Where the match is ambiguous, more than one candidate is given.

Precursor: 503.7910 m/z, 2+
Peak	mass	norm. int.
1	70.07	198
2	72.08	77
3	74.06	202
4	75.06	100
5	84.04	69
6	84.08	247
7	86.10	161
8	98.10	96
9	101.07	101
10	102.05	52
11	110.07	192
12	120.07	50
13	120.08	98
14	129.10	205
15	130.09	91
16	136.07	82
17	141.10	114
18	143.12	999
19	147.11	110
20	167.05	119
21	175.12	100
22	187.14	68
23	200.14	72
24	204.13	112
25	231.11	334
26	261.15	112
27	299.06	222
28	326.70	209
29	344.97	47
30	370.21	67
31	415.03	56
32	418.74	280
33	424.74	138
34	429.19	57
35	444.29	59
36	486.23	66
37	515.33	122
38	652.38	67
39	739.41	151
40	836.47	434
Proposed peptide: (+57.02)-IPSHAVVAR
Match probability: 0.85
Could also be: n/a
Chemical formula: C44H75N15O12 | Monoisotopic mass: 1005.5720 Da | Matched intensity: 51% | Bond coverage: 6 of 8 | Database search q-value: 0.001 | Measured neutral mass: 1005.567 Da | Order taken from the database: V6-A8
Peaks accounted for: a1 143.12, y8 836.47, y8²⁺ 418.74, y6²⁺ 326.70, imm. P 70.07, imm. H 110.07, imm. L/I 86.10, y7 739.41, y5 515.33, y1 175.12, imm. V 72.08, y7²⁺ 370.21, y6 652.38, y4 444.29

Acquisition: Protease: trypsin. Note that the data were acquired on Q Exactive with HCD fragmentation.